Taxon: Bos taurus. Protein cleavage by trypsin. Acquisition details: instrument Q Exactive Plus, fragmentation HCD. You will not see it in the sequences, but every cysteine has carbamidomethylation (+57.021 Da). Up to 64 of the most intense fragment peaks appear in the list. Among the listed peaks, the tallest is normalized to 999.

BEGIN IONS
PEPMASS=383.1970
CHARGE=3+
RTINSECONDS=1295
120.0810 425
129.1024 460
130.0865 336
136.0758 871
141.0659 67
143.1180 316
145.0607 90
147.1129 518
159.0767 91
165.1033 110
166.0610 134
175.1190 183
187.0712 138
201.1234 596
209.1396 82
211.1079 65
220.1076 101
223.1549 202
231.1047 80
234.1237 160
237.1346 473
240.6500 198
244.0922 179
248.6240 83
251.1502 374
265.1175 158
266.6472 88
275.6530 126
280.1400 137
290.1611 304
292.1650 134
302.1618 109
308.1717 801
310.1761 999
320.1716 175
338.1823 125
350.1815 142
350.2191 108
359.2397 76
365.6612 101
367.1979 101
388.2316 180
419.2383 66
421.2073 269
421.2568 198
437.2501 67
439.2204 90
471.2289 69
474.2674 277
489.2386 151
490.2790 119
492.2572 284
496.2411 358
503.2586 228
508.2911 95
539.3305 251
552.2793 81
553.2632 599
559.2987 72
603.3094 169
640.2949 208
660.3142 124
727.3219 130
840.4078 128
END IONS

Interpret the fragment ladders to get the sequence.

The precursor, m/z 383.1970 with charge state 3+, has neutral mass 1146.569 Da.

y-ion series, C-terminus onward, starting at 19.018 (water plus a proton):
y1 147.1129: +128.0951 = K
y2 310.1761: +163.0632 = Y
y3 439.2204: +129.0443 = possibly E
y4 496.2411: +57.0207 = G
y5 553.2632: +57.0221 = G
y6 640.2949: +87.0317 = S
y7 727.3219: +87.0270 = S
y8 840.4078: +113.0859 = L/I
Difference between MH+ and the last y ion: 307.17 = an open gap

b ions read from the N-terminal end; the starting point is a proton (1.007):
b? 308.1717: +307.1644 = an open gap
b? 421.2568: +113.0851 = L/I
b? 508.2911: +87.0343 = S

These steps get as far as <307.1644>LSSGG<129.0443>YK, leaving the gaps open. L stands for leucine or isoleucine, which have the same mass.

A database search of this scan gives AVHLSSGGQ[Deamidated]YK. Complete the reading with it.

AVH weighs 307.164, for the gap of 307.1644.
Q[Deamidated] weighs 129.043, for the gap of 129.0443.
The peptide's calculated mass is 1146.567 Da.

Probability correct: 99%
Peak identities:
147.1129	y1
310.1761	y2
439.2204	y3
496.2411	y4
248.6240	y4^2+
553.2632	y5
640.2949	y6
727.3219	y7
840.4078	y8
489.2386	y9^2+
308.1717	b3
421.2568	b4
508.2911	b5
129.1024	y1-18
130.0865	y1-17
292.1650	y2-18
421.2073	y3-18
290.1611	b3-18
490.2790	b5-18
143.1180	a2
145.0607	internal-SG
159.0767	internal-GQ[Deamidated]-28
187.0712	internal-GQ[Deamidated]
201.1234	internal-LS
209.1396	internal-VH-28
223.1549	internal-HL-28
237.1346	internal-VH
244.0922	internal-GGQ[Deamidated]
251.1502	internal-HL
320.1716	internal-HLS-18
338.1823	internal-HLS
350.2191	internal-VHL
437.2501	internal-VHLS
136.0758	imm Y